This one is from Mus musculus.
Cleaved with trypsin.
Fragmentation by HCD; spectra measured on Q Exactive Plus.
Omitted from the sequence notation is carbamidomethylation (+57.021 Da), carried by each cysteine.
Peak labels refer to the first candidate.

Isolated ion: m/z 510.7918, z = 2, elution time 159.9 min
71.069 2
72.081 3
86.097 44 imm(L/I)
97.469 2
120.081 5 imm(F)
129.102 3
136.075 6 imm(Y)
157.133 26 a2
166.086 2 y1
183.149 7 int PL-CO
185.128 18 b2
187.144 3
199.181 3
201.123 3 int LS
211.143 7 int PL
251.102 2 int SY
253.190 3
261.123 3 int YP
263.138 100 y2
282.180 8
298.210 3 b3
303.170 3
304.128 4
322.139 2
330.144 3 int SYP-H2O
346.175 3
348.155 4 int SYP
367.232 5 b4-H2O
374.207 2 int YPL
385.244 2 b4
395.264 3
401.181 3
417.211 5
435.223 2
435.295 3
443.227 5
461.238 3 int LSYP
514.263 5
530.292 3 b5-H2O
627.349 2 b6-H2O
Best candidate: ALLSYPLPF - 0.98
Chemical formula: C52H77N9O12
Intensity explained: 79%
Backbone bonds with an ion: 5 of 8
Termini: one end was not made by the enzyme